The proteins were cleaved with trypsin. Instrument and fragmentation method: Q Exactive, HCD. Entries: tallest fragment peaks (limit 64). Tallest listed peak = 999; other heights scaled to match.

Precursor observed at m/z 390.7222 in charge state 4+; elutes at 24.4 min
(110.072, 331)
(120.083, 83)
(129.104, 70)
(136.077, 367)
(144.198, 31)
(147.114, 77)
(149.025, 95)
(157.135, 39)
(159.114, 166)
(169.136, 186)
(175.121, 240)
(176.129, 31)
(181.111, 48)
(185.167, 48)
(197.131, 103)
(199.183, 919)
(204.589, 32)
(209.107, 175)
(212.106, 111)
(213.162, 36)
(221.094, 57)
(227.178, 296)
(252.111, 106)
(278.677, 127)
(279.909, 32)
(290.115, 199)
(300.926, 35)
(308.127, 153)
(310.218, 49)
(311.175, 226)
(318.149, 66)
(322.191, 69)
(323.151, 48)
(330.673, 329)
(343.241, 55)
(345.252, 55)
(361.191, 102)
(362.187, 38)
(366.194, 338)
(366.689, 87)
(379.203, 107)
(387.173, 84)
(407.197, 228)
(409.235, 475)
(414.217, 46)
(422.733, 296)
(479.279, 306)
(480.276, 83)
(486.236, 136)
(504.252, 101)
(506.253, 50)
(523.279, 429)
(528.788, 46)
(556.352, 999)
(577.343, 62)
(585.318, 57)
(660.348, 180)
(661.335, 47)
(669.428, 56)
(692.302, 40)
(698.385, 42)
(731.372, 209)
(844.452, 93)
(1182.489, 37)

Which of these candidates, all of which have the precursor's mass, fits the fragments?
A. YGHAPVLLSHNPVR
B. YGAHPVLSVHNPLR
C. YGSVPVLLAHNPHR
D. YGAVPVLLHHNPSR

C
Per candidate, the matched b and y ions number 2 for A, 2 for B, 14 for C and 2 for D.

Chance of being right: 0.99
Matched peaks: 175.121: y1, 409.235: y3, 523.279: y4, 660.348: y5, 330.673: y5(2+), 731.372: y6, 366.194: y6(2+), 844.452: y7, 422.733: y7(2+), 479.279: y8(2+), 577.343: y10(2+), 221.094: b2, 308.127: b3, 407.197: b4, 504.252: b5, 506.253: y4-17, 414.217: y7-17(2+), 290.115: b3-18, 486.236: b5-18, 698.385: b7-18, 379.203: a4, 169.136: internal-VP-28, 181.111: internal-AH-28, 185.167: internal-VL-28, 197.131: internal-VP, 199.183: internal-LL-28, 209.107: internal-AH, 212.106: internal-NP, 213.162: internal-VL, 227.178: internal-LL, 252.111: internal-HN, 322.191: internal-LAH, 323.151: internal-AHN, 110.072: H immonium, 136.077: Y immonium